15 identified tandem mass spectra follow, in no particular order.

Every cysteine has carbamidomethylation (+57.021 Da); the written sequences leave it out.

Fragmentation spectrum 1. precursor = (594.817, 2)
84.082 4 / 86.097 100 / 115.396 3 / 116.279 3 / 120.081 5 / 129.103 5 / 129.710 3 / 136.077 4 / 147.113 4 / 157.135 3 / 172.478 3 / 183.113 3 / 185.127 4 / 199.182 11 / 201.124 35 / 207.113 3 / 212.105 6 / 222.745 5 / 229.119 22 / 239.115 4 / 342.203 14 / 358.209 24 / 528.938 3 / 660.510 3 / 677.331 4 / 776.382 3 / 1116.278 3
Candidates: {"DIIAVGFDPNK": "99%"}
Labelled peaks: 86.097 is imm(L/I), 201.124 is a2, 358.209 is y3, 229.119 is b2, 342.203 is b3, 212.105 is PN internal, 129.103 is y1-18, 120.081 is imm(F), 677.331 is y6, 84.082 is imm(K-17), 147.113 is y1, 185.127 is IA internal, 157.135 is IA-28 internal

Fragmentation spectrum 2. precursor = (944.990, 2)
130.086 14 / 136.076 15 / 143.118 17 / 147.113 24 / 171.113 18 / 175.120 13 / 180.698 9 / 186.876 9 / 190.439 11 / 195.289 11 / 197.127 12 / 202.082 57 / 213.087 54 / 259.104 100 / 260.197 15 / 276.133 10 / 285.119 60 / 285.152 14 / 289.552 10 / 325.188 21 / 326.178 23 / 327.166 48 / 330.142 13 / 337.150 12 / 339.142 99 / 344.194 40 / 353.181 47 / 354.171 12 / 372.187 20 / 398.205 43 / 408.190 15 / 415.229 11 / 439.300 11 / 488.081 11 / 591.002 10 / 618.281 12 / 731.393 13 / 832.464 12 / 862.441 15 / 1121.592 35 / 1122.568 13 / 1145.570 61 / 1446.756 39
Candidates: {"SNGLAPDLPEDLYMLIK": "90%"}
Labelled peaks: 259.104 is b3, 202.082 is b2, 344.194 is a4, 1446.756 is y12, 1121.592 is y9, 147.113 is y1, 372.187 is b4, 136.076 is imm(Y), 260.197 is y2, 130.086 is y1-17, 618.281 is PEDLY internal

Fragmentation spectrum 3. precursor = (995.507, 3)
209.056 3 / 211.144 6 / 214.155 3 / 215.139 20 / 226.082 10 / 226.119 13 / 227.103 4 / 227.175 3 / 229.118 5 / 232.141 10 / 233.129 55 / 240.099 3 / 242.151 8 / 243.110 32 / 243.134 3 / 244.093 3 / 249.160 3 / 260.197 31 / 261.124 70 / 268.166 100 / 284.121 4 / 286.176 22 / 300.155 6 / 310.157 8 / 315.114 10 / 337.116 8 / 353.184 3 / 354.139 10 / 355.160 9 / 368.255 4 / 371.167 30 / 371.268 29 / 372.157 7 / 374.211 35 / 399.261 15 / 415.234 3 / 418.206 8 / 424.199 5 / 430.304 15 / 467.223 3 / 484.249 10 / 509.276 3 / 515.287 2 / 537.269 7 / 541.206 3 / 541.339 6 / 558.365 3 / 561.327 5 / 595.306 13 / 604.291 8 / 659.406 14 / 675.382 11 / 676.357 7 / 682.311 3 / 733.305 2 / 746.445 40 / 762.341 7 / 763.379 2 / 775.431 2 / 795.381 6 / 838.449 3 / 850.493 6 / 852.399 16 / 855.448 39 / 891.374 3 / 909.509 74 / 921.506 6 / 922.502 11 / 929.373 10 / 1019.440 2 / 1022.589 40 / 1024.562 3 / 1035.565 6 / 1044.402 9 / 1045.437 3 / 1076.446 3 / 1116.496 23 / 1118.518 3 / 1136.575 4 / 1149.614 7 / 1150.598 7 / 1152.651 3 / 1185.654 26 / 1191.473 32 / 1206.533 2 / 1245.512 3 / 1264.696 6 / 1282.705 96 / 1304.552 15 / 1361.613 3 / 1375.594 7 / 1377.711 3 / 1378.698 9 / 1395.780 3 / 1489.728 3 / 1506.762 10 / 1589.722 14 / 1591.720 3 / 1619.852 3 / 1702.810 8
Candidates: {"LTAIFDSCHSGTALDLPYIYSTQGILK": "99%"}
Labelled peaks: 268.166 is b3-18, 1282.705 is y11, 909.509 is y8, 261.124 is PY internal, 233.129 is PY-28 internal, 1022.589 is y9, 746.445 is y7, 374.211 is LPY internal, 260.197 is y2, 371.268 is a4, 1185.654 is y10, 286.176 is b3, 215.139 is b2, 430.304 is y4, 399.261 is b4, 1589.722 is b15, 659.406 is y6, 1702.810 is b16, 537.269 is PYIY internal, 1264.696 is y11-18, 211.144 is LP internal, 300.155 is ALD internal, 541.339 is y5-17, 229.118 is LD internal, 1361.613 is b13, 558.365 is y5, 227.175 is IL internal, 1395.780 is y12

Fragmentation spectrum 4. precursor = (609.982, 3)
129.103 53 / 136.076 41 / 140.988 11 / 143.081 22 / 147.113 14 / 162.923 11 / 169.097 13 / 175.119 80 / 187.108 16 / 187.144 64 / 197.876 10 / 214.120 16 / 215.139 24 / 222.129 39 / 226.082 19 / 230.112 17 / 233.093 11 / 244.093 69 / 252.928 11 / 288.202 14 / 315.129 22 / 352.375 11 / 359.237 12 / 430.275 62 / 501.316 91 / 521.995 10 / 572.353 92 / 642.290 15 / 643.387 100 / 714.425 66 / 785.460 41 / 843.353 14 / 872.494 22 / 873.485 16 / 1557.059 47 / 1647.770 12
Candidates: {"NEAQQASNLSAAAAAAALR": "99%"}
Labelled peaks: 643.387 is y7, 572.353 is y6, 501.316 is y5, 175.119 is y1, 244.093 is b2, 714.425 is y8, 430.275 is y4, 785.460 is y9, 143.081 is AA internal, 872.494 is y10, 315.129 is b3, 226.082 is b2-18, 230.112 is SAA internal, 214.120 is AAA internal, 642.290 is b6, 288.202 is y2, 843.353 is b8, 359.237 is y3

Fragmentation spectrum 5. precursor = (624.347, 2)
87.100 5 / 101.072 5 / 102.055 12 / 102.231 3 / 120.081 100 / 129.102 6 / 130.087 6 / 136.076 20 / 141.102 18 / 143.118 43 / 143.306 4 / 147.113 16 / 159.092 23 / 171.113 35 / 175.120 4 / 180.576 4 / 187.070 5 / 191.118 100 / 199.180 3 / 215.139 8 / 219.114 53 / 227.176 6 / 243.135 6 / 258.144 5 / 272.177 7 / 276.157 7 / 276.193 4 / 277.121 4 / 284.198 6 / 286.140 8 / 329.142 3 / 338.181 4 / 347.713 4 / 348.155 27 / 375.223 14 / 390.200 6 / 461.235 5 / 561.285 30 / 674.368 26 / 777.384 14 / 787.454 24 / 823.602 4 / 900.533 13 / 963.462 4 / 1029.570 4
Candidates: {"AFELLIGEVEK": "99%"}
Labelled peaks: 191.118 is a2, 120.081 is imm(F), 219.114 is b2, 143.118 is IG-28 internal, 171.113 is IG internal, 561.285 is y5, 348.155 is b3, 674.368 is y6, 787.454 is y7, 147.113 is y1, 375.223 is y3, 900.533 is y8, 102.055 is imm(E), 215.139 is EL-28 internal, 286.140 is GEV internal, 276.157 is y2, 130.087 is y1-17, 243.135 is EL internal, 129.102 is y1-18, 390.200 is FEL internal, 227.176 is LL internal, 284.198 is LIG internal, 187.070 is GE internal, 461.235 is b4, 258.144 is y2-18, 1029.570 is y9, 199.180 is LL-28 internal

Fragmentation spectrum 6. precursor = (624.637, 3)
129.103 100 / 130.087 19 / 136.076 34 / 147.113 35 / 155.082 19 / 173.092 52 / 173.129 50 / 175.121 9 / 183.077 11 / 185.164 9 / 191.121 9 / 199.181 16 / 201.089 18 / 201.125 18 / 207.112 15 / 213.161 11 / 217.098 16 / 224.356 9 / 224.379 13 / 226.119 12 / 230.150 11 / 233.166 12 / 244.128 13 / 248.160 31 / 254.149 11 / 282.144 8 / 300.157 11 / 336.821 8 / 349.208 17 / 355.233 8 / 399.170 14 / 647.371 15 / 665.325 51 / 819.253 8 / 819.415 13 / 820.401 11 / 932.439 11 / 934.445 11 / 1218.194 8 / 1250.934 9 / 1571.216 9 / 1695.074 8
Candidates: {"EAFSLFDKDGDGQITTK": "90%"}
Labelled peaks: 129.103 is y1-18, 173.092 is a2, 147.113 is y1, 248.160 is y2, 130.087 is y1-17, 201.089 is b2, 349.208 is y3, 647.371 is y6, 819.415 is y8, 183.077 is b2-18, 934.445 is y9, 230.150 is y2-18

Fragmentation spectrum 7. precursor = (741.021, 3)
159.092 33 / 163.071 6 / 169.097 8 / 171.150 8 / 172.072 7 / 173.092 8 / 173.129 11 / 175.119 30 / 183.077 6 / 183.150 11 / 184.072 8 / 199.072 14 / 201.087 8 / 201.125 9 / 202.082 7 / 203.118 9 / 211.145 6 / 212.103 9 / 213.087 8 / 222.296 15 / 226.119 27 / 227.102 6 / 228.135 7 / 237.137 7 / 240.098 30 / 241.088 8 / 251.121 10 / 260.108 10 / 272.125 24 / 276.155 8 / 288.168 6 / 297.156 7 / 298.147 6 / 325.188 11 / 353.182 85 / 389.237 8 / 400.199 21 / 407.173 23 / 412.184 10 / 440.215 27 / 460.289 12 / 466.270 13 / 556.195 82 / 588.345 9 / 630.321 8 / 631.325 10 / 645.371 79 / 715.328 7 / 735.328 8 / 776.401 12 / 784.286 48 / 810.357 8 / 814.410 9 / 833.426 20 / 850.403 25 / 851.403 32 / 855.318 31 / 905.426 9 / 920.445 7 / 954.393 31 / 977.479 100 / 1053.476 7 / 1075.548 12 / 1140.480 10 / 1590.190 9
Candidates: {"YVHVSEVGNCVGSGMGGATALR": "99%"}
Labelled peaks: 977.479 is y11, 645.371 is y7, 175.119 is y1, 400.199 is b3, 833.426 is y9, 776.401 is y8, 460.289 is y4, 814.410 is b7, 588.345 is y6, 184.072 is GSG-18 internal, 202.082 is GSG internal, 920.445 is y10, 715.328 is b6

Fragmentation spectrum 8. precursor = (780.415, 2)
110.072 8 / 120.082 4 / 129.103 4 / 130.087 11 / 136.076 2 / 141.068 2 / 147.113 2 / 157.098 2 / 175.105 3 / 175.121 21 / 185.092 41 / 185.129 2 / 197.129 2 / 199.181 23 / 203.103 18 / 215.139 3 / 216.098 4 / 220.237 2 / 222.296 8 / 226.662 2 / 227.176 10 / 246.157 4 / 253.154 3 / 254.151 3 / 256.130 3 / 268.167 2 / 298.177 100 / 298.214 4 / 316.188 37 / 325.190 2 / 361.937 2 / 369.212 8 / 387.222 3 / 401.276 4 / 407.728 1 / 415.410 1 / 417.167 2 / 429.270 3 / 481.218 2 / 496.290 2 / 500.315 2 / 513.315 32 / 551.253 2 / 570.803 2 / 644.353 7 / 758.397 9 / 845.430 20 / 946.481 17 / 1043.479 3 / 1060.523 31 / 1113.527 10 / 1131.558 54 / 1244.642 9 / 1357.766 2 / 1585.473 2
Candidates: {"TTLIANTSNMPVAAR": "99%"}
Labelled peaks: 298.177 is b3-18, 1131.558 is y11, 185.092 is b2-18, 316.188 is b3, 513.315 is y5, 1060.523 is y10, 199.181 is LI-28 internal, 175.121 is y1, 845.430 is y8, 203.103 is b2, 946.481 is y9, 227.176 is LI internal, 1244.642 is y12, 758.397 is y7, 644.353 is y6, 298.214 is LIA internal, 246.157 is y2, 401.276 is a4, 216.098 is NT internal, 215.139 is TL internal, 429.270 is b4, 175.105 is a2, 496.290 is y5-17, 268.167 is PVA internal, 197.129 is PV internal, 185.129 is IA internal, 500.315 is b5

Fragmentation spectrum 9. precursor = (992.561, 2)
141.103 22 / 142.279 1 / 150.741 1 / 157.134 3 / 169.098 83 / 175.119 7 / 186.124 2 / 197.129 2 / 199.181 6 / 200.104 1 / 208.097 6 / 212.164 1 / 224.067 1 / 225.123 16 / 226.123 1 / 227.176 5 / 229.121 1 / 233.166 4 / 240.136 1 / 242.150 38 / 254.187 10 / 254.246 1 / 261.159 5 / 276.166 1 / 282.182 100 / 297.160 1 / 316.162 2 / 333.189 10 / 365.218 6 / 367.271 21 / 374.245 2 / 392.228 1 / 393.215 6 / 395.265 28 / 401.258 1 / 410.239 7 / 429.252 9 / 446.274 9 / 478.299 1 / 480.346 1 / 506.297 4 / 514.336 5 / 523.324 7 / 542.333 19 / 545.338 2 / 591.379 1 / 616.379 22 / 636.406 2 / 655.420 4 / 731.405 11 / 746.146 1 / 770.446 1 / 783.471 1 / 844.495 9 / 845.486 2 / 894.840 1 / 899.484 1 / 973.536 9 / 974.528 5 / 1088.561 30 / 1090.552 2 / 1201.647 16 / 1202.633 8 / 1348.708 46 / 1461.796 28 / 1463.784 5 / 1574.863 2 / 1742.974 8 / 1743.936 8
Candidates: {"LQPAIIFIDEIDAVLGTR": "99%"}
Labelled peaks: 282.182 is PAI internal, 169.098 is PA internal, 1348.708 is y12, 242.150 is b2, 1088.561 is y10, 1461.796 is y13, 395.265 is PAII internal, 616.379 is y6, 141.103 is PA-28 internal, 542.333 is PAIIF internal, 1201.647 is y11, 225.123 is b2-17, 731.405 is y7, 333.189 is y3, 844.495 is y8, 973.536 is y9, 446.274 is y4, 429.252 is y4-17, 1742.974 is y16, 410.239 is b4, 175.119 is y1, 523.324 is b5, 393.215 is b4-17, 199.181 is II-28 internal, 261.159 is IF internal, 227.176 is II internal, 655.420 is PAIIFI internal, 506.297 is b5-17, 233.166 is IF-28 internal, 636.406 is b6, 545.338 is y5, 1574.863 is y14, 374.245 is IIF internal, 316.162 is y3-17, 392.228 is b4-18, 276.166 is y2, 783.471 is b7

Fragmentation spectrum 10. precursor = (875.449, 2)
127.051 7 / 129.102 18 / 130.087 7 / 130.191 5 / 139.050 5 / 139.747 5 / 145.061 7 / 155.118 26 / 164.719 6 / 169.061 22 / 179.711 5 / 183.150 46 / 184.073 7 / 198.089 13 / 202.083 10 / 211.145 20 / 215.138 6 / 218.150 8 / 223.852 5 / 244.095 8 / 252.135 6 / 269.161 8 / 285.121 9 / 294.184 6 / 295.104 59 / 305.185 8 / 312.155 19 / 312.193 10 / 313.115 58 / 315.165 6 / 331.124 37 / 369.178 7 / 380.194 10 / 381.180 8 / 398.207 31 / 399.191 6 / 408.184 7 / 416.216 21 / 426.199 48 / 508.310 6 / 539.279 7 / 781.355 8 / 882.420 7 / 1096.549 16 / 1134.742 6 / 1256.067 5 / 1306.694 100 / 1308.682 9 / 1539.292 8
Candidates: {"EGGSIPITLTFEEATGK": "90%"}
Labelled peaks: 1306.694 is y12, 313.115 is b4-18, 426.199 is b5-18, 183.150 is IP-28 internal, 331.124 is b4, 169.061 is b2-18, 211.145 is IP internal, 129.102 is y1-18, 1096.549 is y10, 312.193 is PIT internal, 202.083 is GGS internal, 305.185 is y3, 244.095 is b3, 145.061 is GS internal, 184.073 is GGS-18 internal, 882.420 is y8, 127.051 is GS-18 internal, 130.087 is y1-17, 315.165 is GGSI internal, 294.184 is PIT-18 internal, 215.138 is IT internal

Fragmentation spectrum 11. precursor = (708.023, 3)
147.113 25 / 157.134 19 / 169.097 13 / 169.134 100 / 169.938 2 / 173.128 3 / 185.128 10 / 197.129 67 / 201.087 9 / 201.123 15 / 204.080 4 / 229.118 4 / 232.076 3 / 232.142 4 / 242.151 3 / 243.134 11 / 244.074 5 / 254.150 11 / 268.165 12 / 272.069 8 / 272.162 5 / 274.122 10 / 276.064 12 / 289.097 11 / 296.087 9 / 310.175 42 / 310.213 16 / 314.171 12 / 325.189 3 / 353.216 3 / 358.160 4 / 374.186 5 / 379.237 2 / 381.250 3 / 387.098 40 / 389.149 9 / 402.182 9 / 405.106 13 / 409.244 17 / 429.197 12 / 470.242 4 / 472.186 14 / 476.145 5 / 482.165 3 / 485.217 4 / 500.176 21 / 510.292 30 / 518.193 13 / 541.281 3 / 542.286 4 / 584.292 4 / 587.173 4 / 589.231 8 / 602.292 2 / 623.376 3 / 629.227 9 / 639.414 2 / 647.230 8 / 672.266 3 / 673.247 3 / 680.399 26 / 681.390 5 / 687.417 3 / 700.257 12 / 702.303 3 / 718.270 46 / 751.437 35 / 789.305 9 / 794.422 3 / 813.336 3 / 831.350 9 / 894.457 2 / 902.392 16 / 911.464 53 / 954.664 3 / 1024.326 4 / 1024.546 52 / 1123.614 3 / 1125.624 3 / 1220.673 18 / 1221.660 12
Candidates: {"ECDLEAIAPVLCAGITVYK": "99%"}
Labelled peaks: 169.134 is PV-28 internal, 197.129 is PV internal, 911.464 is y8, 1024.546 is y9, 718.270 is b6, 310.175 is y2, 387.098 is b3-18, 751.437 is y7, 510.292 is y4, 680.399 is y6, 147.113 is y1, 500.176 is b4-18, 157.134 is AI-28 internal, 1220.673 is y11, 409.244 is y3, 310.213 is PVL internal, 902.392 is b8, 201.123 is TV internal, 518.193 is b4, 405.106 is b3, 169.097 is AP internal, 700.257 is b6-18, 276.064 is CD internal, 268.165 is APV internal, 314.171 is LEA internal, 429.197 is DLEA internal, 289.097 is CAG internal, 243.134 is LE internal, 254.150 is GIT-18 internal, 274.122 is LC internal, 185.128 is AI internal, 201.087 is EA internal, 831.350 is b7, 402.182 is LCAG internal, 629.227 is b5-18, 389.149 is CDL internal, 647.230 is b5, 272.069 is b2-18, 272.162 is GIT internal, 229.118 is DL internal, 204.080 is CA-28 internal, 470.242 is PVLC internal, 358.160 is DLE internal, 381.250 is IAPV internal, 794.422 is y15-17^2, 173.128 is TV-28 internal, 242.151 is AGI internal, 813.336 is b7-18, 1123.614 is y10, 232.076 is CA internal, 623.376 is y5, 541.281 is PVLCA internal, 353.216 is AIAP internal

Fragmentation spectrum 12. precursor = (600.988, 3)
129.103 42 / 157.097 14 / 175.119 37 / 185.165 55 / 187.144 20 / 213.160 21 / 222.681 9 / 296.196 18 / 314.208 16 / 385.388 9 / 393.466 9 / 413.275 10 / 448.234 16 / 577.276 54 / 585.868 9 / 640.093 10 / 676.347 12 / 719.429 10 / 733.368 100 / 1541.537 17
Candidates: {"IVTIVGAEDGLGVECLR": "90%"}
Labelled peaks: 733.368 is y6, 185.165 is a2, 577.276 is y4, 129.103 is VG-28 internal, 175.119 is y1, 213.160 is b2, 296.196 is b3-18, 314.208 is b3, 448.234 is y3, 157.097 is VG internal, 676.347 is y5, 413.275 is VTIV internal

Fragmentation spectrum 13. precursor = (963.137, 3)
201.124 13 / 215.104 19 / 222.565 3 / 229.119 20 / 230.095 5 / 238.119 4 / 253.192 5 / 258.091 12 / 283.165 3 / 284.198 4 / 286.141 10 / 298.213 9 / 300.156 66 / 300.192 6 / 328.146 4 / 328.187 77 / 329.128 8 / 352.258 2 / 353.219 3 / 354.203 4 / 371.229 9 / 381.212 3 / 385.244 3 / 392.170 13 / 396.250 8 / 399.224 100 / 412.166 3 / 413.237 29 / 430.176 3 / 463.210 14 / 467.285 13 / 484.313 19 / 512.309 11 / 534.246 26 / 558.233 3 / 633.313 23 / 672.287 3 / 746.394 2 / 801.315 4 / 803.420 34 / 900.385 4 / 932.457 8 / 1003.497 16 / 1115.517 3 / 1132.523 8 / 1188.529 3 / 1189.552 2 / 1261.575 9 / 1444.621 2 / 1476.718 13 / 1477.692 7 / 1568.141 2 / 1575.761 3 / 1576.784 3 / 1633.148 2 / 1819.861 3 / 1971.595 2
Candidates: {"VDIALPCATQNEVSKEEAEGLVAAGCR": "99%"}
Labelled peaks: 399.224 is b4, 328.187 is b3, 300.156 is DIA internal, 803.420 is y8, 413.237 is DIAL internal, 534.246 is y5, 633.313 is y6, 229.119 is DI internal, 484.313 is a5, 215.104 is b2, 1003.497 is y10, 463.210 is y4, 201.124 is DI-28 internal, 392.170 is y3, 1476.718 is y14, 258.091 is PC internal, 512.309 is b5, 1261.575 is y12, 298.213 is IAL internal, 371.229 is a4, 329.128 is PCA internal, 1132.523 is y11, 932.457 is y9, 300.192 is a3, 230.095 is PC-28 internal, 284.198 is LVA internal, 1575.761 is y15, 381.212 is b4-18, 558.233 is PCATQ internal, 1115.517 is y11-17, 1188.529 is y22^2, 430.176 is PCAT internal, 746.394 is y7

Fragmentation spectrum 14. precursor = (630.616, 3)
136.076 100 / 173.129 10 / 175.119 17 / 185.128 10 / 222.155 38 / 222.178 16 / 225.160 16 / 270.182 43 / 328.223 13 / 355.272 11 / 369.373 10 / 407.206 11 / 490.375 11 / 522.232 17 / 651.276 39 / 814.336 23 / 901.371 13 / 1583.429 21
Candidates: {"VGLIGSCTNSSYEDMTR": "90%"}
Labelled peaks: 136.076 is imm(Y), 270.182 is b3, 651.276 is y5, 814.336 is y6, 522.232 is y4, 175.119 is y1, 901.371 is y7, 407.206 is y3

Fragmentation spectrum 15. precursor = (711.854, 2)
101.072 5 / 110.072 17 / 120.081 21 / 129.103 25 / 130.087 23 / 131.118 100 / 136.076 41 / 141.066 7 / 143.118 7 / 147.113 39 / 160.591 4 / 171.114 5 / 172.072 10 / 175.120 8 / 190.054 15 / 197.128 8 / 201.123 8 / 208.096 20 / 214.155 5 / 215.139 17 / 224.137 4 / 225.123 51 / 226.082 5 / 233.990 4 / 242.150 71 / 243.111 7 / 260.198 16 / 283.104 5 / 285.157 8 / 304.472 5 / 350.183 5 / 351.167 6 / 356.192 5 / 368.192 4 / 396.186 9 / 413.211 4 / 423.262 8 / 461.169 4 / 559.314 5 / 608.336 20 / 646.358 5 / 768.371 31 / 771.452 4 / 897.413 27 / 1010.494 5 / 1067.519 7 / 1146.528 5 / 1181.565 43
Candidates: {"LQNGLECGGAYLK": "99%"}
Labelled peaks: 242.150 is b2, 225.123 is b2-17, 1181.565 is y11, 136.076 is imm(Y), 147.113 is y1, 768.371 is y7, 897.413 is y8, 129.103 is y1-18, 130.087 is y1-17, 608.336 is y6, 260.198 is y2, 172.072 is NG internal, 396.186 is b4-17, 423.262 is y3, 285.157 is NGL internal, 143.118 is GL-28 internal, 243.111 is QN internal, 1067.519 is y10, 101.072 is imm(Q), 1010.494 is y9, 214.155 is a2, 356.192 is b3, 171.114 is GL internal, 224.137 is b2-18, 413.211 is b4

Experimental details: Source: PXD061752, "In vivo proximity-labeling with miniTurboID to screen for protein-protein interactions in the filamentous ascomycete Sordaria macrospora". In terms of species, the sample is from Sordaria macrospora. Mycelium grown 3 days in BMM, biotin pulse; lysis, Strep-Tactin affinity capture of biotinylated proteins, SDS-PAGE, in-gel trypsin digestion, C18 StageTips; nanoLC C18 on Q Exactive HF, data-dependent top10 HCD; MaxQuant LFQ. Protein cleavage by trypsin. Instrument | Q Exactive HF. The peak lists were processed by MaxQuant, which moves fragments of known charge to their 1+ m/z.